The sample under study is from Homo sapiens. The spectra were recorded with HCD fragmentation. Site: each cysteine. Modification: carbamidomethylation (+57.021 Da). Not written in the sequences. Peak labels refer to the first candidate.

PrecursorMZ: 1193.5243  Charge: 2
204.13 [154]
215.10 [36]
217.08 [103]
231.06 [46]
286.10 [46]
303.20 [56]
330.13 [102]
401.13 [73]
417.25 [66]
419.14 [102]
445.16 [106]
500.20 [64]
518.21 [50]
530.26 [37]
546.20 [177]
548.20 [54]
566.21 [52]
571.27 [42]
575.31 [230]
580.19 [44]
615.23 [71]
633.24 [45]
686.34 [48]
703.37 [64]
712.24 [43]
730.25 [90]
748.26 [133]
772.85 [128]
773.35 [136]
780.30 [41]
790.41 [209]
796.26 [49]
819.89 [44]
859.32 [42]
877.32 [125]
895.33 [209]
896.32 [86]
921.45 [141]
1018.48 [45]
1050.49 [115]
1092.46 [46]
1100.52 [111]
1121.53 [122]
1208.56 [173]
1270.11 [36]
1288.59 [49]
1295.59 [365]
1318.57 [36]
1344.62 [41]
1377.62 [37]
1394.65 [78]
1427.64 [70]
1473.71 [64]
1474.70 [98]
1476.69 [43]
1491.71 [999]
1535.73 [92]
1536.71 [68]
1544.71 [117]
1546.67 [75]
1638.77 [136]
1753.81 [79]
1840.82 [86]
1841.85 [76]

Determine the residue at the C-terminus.
Lysine, symbol K.

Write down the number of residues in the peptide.
23 residues long.

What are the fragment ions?
y2	204.13
y3	303.20
y4	417.25
y6	575.31
y7	703.37
y8	790.41
y9	921.45
y10	1050.49
y11	1121.53
y12	1208.56
y13	1295.59
y14	1394.65
y15	1491.71
y16	1638.77
y16^2	819.89
y17	1753.81
b2	231.06
b3	330.13
b4	445.16
b5	546.20
b6	633.24
b7	748.26
b8	895.33
y14-NH3	1377.62
y15-H2O	1473.71
b6-H2O	615.23
b7-H2O	730.25
b8-H2O	877.32
a5	518.21
DV internal	215.10
DT internal	217.08
DTSD internal	419.14
PVSSAE internal	571.27
y15-H2O iso1	1474.70

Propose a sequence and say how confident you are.
DDVDTSDFPVSSAEMSQGTNVGK [very high, 99%]

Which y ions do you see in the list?
y2, y3, y4, y6, y7, y8, y9, y10, y11, y12, y13, y14, y15, y16 and y17.

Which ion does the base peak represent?
m/z 1491.71 is labelled y15, which refers to the last 15 residues (PVSSAEMSQGTNVGK), charge 1+.

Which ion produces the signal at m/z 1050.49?
Peak at m/z 1050.49, assigned y10: the last 10 residues (EMSQGTNVGK), charge 1+.

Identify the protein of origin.
FYN-binding protein 1 (FYB1, O15117), residues 652 to 674.